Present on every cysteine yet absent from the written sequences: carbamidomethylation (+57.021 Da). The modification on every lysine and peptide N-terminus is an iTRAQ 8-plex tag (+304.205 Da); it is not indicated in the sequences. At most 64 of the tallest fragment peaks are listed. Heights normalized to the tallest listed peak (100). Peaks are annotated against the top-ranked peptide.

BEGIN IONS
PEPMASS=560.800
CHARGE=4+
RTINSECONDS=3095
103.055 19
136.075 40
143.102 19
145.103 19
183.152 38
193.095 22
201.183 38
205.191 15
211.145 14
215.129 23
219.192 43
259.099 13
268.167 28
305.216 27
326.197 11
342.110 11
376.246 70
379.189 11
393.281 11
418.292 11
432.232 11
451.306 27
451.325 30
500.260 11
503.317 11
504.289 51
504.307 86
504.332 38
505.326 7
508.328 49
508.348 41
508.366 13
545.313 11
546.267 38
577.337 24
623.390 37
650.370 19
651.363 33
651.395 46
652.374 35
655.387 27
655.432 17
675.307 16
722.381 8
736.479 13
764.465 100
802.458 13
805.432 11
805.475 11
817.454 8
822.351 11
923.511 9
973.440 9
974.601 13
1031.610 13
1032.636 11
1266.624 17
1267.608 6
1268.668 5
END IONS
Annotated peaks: 451.325 = y1, 508.348 = y2, 655.387 = y3, 802.458 = y4, 1266.624 = y8, 376.246 = b1, 504.307 = b2, 651.363 = b3, 764.465 = b4, 974.601 = b6, 1031.610 = b7, 623.390 = a3, 268.167 = int PLG, 136.075 = immonium Y, 305.216 = intact tag, 1267.608 = y8 isotope
Match: AQFLPLGYDEFFGK
Estimated confidence: 0.99
Mods: only the fixed ones
Theoretical neutral mass: 2239.2139 Da
Explained intensity: 41%
Bonds covered: 10 of 13
Observed mass: 2239.171 Da

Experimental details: This one is from Arachis hypogaea. Conditions of this sample: run type: fraction series; material: shell; extract: high-pH reversed-phase peptide fraction; itraq channels: mixed treatment conditions. The enzyme used for digestion was trypsin. What were the spectra measured on? TripleTOF 5600.